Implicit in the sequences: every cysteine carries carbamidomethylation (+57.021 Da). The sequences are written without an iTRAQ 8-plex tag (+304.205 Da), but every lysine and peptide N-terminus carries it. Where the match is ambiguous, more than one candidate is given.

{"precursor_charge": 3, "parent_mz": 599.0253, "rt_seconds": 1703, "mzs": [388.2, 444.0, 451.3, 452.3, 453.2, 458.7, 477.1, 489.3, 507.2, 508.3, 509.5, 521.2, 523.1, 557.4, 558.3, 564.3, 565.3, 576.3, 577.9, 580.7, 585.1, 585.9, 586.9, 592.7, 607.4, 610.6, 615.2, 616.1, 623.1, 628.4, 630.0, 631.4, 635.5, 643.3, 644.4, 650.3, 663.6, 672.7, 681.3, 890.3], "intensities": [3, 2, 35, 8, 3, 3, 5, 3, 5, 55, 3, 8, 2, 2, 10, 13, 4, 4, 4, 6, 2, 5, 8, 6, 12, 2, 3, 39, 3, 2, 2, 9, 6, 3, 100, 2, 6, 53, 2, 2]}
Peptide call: ALSPPVDGFVGK
Confidence: moderate, 70%
Runners-up: none found
Explained peaks: 644.4 = b10^2 | 508.3 = y2 | 672.7 = b11^2 | 451.3 = y1 | 607.4 = y3 | 558.3 = b3-H2O | 521.2 = b8^2 | 452.3 = y1 iso1 | 576.3 = b3 | 489.3 = b2 | 509.5 = y2 iso1

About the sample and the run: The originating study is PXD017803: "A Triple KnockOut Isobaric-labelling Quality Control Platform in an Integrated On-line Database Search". Sampled organism(s): Saccharomyces cerevisiae. Digest: trypsin. MS/MS fragmentation: CID. Fragment m/z values are accurate only to about 0.5.